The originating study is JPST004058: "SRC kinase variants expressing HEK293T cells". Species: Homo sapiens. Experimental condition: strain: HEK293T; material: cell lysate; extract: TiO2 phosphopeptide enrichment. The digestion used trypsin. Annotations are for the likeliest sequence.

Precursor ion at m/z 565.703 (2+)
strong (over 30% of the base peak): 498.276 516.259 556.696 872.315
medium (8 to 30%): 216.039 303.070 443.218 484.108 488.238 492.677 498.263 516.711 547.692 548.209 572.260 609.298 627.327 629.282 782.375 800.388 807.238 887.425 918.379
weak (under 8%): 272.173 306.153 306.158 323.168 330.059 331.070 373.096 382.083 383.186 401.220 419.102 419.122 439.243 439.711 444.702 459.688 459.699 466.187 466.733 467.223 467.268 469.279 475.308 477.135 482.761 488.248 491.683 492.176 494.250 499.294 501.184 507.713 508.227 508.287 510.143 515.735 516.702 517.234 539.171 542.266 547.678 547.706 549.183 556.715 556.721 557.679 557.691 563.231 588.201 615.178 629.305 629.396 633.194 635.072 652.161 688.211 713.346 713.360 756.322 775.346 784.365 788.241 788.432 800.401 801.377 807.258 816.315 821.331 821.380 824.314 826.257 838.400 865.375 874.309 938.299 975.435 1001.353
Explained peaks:
556.696  p-18^2
872.315  y6
443.218  y3
629.282  y5
572.260  y4
516.711  p-98^2
807.238  b6-18
484.108  b3-18
1001.353  y7
492.176  y7-18^2
501.184  y7^2
306.158  y2
Leading candidate: EEY(ph)GEHMR (confidence 99%)
PTMs: phosphorylation on Y3 | Formula: C43H64N13O19PS | Matched intensity: 29% | Bonds covered: 6 of 7 | Protein: Actin-like protein 8 (ACTL8, Q9H568) | Observed mass: 1129.391 Da